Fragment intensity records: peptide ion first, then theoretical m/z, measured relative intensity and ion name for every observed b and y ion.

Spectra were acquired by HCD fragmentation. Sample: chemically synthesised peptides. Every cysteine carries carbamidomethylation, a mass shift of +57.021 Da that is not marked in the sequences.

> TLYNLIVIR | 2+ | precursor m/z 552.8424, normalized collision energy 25
1003.630 : 2 y8
890.546 : 100 y7
727.482 : 35 y6
718.413 : 2 b6
613.440 : 16 y5
605.329 : 6 b5
502.319 : 3 y8 2+
500.355 : 30 y4
492.245 : 4 b4
445.777 : 12 y7 2+
387.271 : 18 y3
378.202 : 6 b3
288.203 : 5 y2
215.139 : 45 b2
175.119 : 5 y1

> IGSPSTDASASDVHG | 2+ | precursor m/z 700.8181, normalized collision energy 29
1287.545 : 8 y14
1188.538 : 2 b13
1143.491 : 18 y12
1089.469 : 2 b12
1046.438 : 18 y11
959.406 : 17 y10
858.359 : 18 y9
743.332 : 16 y8
672.295 : 17 y7
663.302 : 1 b14 2+
658.304 : 3 b7
644.276 : 2 y14 2+
615.765 : 23 y13 2+
585.263 : 9 y6
572.249 : 100 y12 2+
514.226 : 9 y5
427.194 : 3 y4
312.167 : 14 y3
258.145 : 11 b3
213.098 : 24 y2
171.113 : 13 b2

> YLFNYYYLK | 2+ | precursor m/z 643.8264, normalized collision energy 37
1123.582 : 14 y8
1010.498 : 76 y7
864.393 : 10 b6
863.430 : 51 y6
749.387 : 40 y5
701.329 : 8 b5
586.324 : 64 y4
538.266 : 10 b4
423.260 : 100 y3
375.197 : 17 y5 2+
277.155 : 82 b2
260.197 : 69 y2
147.113 : 65 y1

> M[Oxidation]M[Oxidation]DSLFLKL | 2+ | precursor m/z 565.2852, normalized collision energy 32
982.528 : 7 y8
870.374 : 5 b7
835.492 : 35 y7
757.290 : 29 b6
720.465 : 21 y6
633.433 : 10 y5
610.221 : 26 b5
520.349 : 24 y4
497.137 : 15 b4
410.105 : 23 b3
373.281 : 28 y3
295.078 : 19 b2
260.197 : 100 y2
132.102 : 48 y1

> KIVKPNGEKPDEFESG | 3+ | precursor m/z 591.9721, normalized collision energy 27
1094.464 : 7 y10
823.407 : 17 y15 2+
806.422 : 91 b14 2+
766.865 : 19 y14 2+
741.901 : 28 b13 2+
717.331 : 9 y13 2+
668.367 : 15 b12 2+
603.846 : 18 b11 2+
469.350 : 8 b4
341.255 : 15 b3
292.114 : 6 y3
242.186 : 8 b2
163.071 : 100 y2

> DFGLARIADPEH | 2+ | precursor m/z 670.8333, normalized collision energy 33
1185.590 : 14 b11
1078.564 : 2 y10
959.495 : 51 b9
908.458 : 2 y8
844.468 : 10 b8
773.430 : 1 b7
660.346 : 3 b6
613.320 : 6 y11 2+
539.786 : 2 y10 2+
497.199 : 3 y4
433.208 : 1 b4
382.172 : 38 y3
320.124 : 7 b3
285.119 : 6 y2
263.103 : 3 b2
156.077 : 100 y1

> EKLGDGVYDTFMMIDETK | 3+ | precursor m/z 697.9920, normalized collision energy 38
1230.538 : 4 y10
1115.511 : 4 y9
1078.505 : 9 b10
1014.463 : 22 y8
977.457 : 13 b9
867.395 : 78 y7
862.430 : 7 b8
736.355 : 100 y6
699.367 : 18 b7
605.314 : 77 y5
600.299 : 7 b6
543.277 : 11 b5
492.230 : 91 y4
428.250 : 3 b4
377.203 : 26 y3
371.229 : 15 b3
258.145 : 21 b2
248.160 : 77 y2
147.113 : 38 y1

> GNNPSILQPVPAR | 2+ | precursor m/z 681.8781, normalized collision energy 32
1191.684 : 2 y11
1077.641 : 42 y10
980.589 : 17 y9
893.557 : 21 y8
824.426 : 2 b8
780.473 : 56 y7
696.367 : 2 b7
667.389 : 35 y6
583.283 : 4 b6
539.330 : 100 y5
470.199 : 1 b5
442.277 : 2 y4
383.167 : 2 b4
343.209 : 27 y3
286.115 : 7 b3
175.119 : 4 y1
172.072 : 12 b2

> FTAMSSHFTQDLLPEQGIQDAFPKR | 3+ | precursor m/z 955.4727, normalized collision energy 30
1479.694 : 42 b13
1385.717 : 100 y12
1366.610 : 42 b12
1308.647 : 6 y23 2+
1288.664 : 10 y11
1253.526 : 44 b11
1159.622 : 17 y10
1138.499 : 3 b10
1031.563 : 52 y9
1010.440 : 7 b9
974.542 : 10 y8
945.938 : 2 b17 2+
909.392 : 10 b8
861.458 : 40 y7
762.324 : 8 b7
749.904 : 9 y13 2+
733.399 : 19 y6
693.362 : 86 y12 2+
683.808 : 3 b12 2+
644.836 : 3 y11 2+
627.266 : 50 b11 2+
618.372 : 35 y5
580.315 : 10 y10 2+
547.335 : 15 y4
516.285 : 2 y9 2+
400.267 : 33 y3
320.160 : 6 b3
249.123 : 13 b2
175.119 : 19 y1